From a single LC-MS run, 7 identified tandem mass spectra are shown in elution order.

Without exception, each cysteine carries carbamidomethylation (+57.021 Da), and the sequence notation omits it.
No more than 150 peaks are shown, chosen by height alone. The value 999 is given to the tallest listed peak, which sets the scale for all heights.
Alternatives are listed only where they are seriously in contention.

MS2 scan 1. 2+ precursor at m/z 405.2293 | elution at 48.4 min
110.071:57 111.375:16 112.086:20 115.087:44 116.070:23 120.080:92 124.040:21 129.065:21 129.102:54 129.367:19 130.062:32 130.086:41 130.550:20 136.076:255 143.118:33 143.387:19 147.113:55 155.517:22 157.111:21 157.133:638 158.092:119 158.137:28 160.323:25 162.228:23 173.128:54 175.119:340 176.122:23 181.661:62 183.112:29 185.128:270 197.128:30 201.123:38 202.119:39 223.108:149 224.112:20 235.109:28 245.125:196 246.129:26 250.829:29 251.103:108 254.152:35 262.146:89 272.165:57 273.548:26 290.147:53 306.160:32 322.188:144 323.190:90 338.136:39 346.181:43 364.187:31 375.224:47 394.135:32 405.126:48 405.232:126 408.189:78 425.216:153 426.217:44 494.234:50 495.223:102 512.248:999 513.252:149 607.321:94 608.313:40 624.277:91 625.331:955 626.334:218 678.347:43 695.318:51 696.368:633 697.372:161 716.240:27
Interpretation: LAISYSR (confident)
Calculated monoisotopic mass: 808.4443 Da
Intensity explained: 78%
Source protein: FO synthase (fbiC, P9WP77)
Explained peaks:
y1 +R 175.12
y3 +YS 425.22
y4 +S 512.25
y5 +I 625.33
y6 +A 696.37
b2 +LA 185.13
y1-NH3 158.09
y2-NH3 245.13
y3-NH3 408.19
y4-H2O 494.23
y4-NH3 495.22
y5-H2O 607.32
a2 157.13
precursor++ 405.23
int(IS-CO) 173.13
int(IS-H2O) 183.11
int(IS) 201.12
int(SY-CO) 223.11
int(SY) 251.10
int(SYS) 338.14
int(ISY) 364.19
Imm-R-NH3 112.09
Imm-Y 136.08
a2 isotope 158.14
y1 isotope 176.12
int(SY-CO) isotope 224.11
y2-NH3 isotope 246.13
y3 isotope 426.22
y4 isotope 513.25
y5 isotope 626.33
y6 isotope 697.37

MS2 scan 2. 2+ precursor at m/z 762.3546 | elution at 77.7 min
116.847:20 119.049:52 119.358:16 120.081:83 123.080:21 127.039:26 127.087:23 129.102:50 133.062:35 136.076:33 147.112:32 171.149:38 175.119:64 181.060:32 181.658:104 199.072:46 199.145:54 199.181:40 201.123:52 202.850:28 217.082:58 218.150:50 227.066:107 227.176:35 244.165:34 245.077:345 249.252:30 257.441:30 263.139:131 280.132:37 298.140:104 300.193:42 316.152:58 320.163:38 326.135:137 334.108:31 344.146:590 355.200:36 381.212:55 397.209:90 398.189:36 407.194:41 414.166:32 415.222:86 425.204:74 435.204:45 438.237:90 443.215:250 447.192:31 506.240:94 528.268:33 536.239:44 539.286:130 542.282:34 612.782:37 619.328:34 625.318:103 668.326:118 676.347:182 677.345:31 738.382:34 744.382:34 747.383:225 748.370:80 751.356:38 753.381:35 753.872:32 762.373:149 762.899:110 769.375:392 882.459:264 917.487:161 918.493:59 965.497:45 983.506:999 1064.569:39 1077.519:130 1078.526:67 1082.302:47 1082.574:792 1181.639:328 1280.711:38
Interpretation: LGEM(ox)CGLAGIAMER (probable)
Calculated monoisotopic mass: 1522.6942 Da
Intensity explained: 14%
Source protein: Phosphate-specific transport system accessory protein PhoU homolog 2 (phoU2, P9WI95)
Explained peaks:
y1 +R 175.12
y3 +ME 435.20
y4 +A 506.24
y5 +I 619.33
y6 +G 676.35
y7 +A 747.38
y9 +GL 917.49
y10 +C 1077.52
y11++ +M(ox) 612.78
b4 447.19
y6 isotope 677.35
y9 isotope 918.49
y10 isotope 1078.53
Probably mixed in: EDVVVTITETGYAK, 2+, precursor 762.89. Ions: y1 147.11, y2 218.15, b2 245.08, b3 344.15, y3 381.21, y4 438.24, b4 443.22, y5 539.29, b5 542.28, y6 668.33, y7 769.38, y8 882.46, y9 983.51, y10 1082.57, y11 1181.64, y12 1280.71

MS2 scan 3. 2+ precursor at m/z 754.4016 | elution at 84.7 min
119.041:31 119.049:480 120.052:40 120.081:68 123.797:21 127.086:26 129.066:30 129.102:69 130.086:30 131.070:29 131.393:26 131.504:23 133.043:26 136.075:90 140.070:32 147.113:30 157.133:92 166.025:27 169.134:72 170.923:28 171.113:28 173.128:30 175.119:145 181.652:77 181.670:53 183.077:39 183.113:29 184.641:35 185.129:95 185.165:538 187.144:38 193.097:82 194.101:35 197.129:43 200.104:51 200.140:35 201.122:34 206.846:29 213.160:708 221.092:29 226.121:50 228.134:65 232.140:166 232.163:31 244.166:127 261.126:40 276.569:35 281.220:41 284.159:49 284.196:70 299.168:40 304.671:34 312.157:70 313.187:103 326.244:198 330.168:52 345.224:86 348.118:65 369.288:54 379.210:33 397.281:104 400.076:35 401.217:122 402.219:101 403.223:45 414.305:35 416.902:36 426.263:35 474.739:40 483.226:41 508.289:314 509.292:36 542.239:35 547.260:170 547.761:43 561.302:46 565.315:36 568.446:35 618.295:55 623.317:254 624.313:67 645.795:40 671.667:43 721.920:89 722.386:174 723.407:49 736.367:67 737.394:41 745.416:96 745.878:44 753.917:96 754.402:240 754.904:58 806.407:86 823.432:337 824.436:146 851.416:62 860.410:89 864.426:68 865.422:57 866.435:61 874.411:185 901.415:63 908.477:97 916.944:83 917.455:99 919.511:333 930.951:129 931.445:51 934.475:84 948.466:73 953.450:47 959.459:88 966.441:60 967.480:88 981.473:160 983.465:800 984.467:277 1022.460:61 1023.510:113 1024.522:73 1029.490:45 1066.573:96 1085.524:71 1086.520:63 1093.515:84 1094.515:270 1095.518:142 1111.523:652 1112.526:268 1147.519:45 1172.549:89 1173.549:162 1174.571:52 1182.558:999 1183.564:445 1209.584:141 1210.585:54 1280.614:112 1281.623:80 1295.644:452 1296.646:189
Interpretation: LVIAQCTVDYIGR (confident)
Calculated monoisotopic mass: 1506.7864 Da
Intensity explained: 55%
Source protein: Endonuclease NucS (nucS, P9WIY5)
Explained peaks:
y1 +R 175.12
y2 +G 232.14
y3 +I 345.22
y4 +Y 508.29
y5 +D 623.32
y6 +V 722.39
y7 +T 823.43
y8 +C 983.47
y9 +Q 1111.52
y10 +A 1182.56
y11 +I 1295.64
b2 +LV 213.16
b3 +I 326.24
b4 +A 397.28
y7-NH3 806.41
y8-NH3 966.44
y8-H2O++ 483.23
y9-H2O 1093.52
y9-H2O++ 547.26
a2 185.17
a4 369.29
precursor++ 754.40
int(IA-CO) 157.13
int(IG) 171.11
int(TV-CO) 173.13
int(TV-H2O) 183.11
int(IA) 185.13
int(AQ) 200.10
int(TV) 201.12
int(VIA) 284.20
int(IAQ) 313.19
Imm-C(cam) 133.04
Imm-Y 136.08
y4 isotope 509.29
y9-H2O++ isotope 547.76
precursor++ isotope 754.90
y7 isotope 824.44
y8 isotope 984.47
y9 isotope 1112.53
y10 isotope 1183.56
y11 isotope 1296.65

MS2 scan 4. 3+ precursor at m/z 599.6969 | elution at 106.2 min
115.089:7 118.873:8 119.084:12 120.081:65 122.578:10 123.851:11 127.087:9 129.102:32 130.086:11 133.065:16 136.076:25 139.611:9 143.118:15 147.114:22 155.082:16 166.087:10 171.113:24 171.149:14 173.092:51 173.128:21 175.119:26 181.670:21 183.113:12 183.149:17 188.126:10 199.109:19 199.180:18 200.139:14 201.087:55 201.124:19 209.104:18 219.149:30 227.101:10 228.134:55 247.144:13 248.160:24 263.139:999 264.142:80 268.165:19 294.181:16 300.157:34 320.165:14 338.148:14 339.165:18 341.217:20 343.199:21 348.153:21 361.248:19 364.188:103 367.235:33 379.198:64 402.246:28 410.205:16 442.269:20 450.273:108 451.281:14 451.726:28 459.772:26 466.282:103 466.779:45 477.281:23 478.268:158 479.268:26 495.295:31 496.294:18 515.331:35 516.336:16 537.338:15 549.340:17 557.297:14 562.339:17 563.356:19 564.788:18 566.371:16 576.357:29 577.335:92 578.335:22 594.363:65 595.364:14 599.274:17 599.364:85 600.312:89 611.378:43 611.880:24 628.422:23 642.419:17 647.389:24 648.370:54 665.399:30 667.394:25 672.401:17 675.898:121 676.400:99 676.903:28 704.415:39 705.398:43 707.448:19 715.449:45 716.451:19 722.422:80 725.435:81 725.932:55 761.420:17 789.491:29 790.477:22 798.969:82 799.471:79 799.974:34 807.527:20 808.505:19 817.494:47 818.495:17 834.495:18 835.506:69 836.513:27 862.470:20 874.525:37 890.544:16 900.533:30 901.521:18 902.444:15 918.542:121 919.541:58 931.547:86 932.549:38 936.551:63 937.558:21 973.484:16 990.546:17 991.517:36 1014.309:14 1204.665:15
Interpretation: LNLLADLLPPLSHKPR (probable)
Calculated monoisotopic mass: 1796.0672 Da
Intensity explained: 8%
Source protein: Uncharacterized protein Rv2000 (Rv2000, P9WLN7)
Explained peaks:
y1 +R 175.12
y7 834.50
y8 +P 931.55
y8++ 466.28
y12++ 672.40
b2 +LN 228.13
b3 +L 341.22
a2 200.14
y8++ isotope 466.78
y8 isotope 932.55

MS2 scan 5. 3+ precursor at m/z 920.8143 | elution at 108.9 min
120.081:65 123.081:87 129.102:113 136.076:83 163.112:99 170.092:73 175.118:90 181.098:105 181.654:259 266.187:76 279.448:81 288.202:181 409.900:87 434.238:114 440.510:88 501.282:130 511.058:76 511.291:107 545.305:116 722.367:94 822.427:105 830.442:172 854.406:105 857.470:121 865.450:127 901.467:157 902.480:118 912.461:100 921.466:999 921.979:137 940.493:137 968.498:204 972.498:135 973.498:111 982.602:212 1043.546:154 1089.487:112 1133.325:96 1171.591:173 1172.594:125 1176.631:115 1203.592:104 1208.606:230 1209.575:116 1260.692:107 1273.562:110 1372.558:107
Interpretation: AELVHEAAFPAAPTALQAAAGDIAADIR (probable)
Calculated monoisotopic mass: 2759.4242 Da
Intensity explained: 28%
Source protein: Probable transcriptional regulatory protein (Probably TetR-family) (Rv3167c, O53317)
Explained peaks:
y1 +R 175.12
y2 +I 288.20
y5 +AAD 545.31
y8 +GDI 830.44
y9 +A 901.47
y10 +A 972.50
y11 +A 1043.55
y12 +Q 1171.59
b9 968.50
a9 940.49
Imm-F 120.08
y10 isotope 973.50
y12 isotope 1172.59

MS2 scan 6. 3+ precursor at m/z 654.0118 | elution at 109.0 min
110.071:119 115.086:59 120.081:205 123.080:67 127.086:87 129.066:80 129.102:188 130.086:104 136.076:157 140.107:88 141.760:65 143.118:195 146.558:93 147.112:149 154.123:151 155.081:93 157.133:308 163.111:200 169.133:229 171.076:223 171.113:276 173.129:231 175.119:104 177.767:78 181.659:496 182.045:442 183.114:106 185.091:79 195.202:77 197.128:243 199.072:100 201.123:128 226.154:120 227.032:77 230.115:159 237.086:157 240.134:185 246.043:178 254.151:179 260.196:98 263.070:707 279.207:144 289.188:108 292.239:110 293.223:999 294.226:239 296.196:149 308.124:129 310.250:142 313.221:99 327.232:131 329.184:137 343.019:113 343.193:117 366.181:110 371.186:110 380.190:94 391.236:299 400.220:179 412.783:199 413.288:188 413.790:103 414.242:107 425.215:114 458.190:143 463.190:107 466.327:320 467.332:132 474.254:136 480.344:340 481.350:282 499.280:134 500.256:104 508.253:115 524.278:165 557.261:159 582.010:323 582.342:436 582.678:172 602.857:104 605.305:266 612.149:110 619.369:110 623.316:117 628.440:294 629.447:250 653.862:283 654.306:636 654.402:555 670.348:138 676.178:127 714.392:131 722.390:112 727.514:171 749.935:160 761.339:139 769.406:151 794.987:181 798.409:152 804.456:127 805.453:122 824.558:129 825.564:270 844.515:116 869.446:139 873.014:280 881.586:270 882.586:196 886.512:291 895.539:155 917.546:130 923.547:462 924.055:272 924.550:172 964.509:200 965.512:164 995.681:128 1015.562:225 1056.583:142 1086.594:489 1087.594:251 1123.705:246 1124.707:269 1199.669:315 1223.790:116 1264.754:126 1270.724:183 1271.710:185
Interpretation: DM(ox)VTGAVALAEFTHVIAAK (confident)
Calculated monoisotopic mass: 1959.0135 Da
Intensity explained: 16%
Source protein: Fructose-bisphosphate aldolase (fba, P9WQA3)
Explained peaks:
y1 +K 147.11
y3 +AA 289.19
y8 886.51
y9 +E 1015.56
y10 +A 1086.59
y11 +L 1199.67
y12 +A 1270.72
b2 +DM(ox) 263.07
b4 +VT 463.19
b8 761.34
y1-H2O 129.10
y1-NH3 130.09
y2-NH3 201.12
y9-H2O++ 499.28
b2-CH4SO 199.07
Imm-H 110.07
Imm-F 120.08
y10 isotope 1087.59

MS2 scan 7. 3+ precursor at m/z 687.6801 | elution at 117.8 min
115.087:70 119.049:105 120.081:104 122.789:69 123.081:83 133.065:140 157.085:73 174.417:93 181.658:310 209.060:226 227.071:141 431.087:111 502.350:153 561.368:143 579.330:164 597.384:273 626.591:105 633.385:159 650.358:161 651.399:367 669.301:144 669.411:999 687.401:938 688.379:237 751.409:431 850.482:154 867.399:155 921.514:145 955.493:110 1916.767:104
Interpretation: AADPPAMAAAMAAAVTAGYLAR (probable)
Calculated monoisotopic mass: 2060.0183 Da
Intensity explained: 20%
Source protein: Thiazole synthase (thiG, P9WG73)
Explained peaks:
y5 579.33
y6 +A 650.36
y7 +T 751.41
y8 +V 850.48
y9 +A 921.51
b10 867.40
a2 115.09

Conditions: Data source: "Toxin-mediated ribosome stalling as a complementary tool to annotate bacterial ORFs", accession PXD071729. Sample from Mycobacterium tuberculosis H37Rv. Cleavage enzyme: trypsin. Spectra were acquired on Orbitrap Eclipse.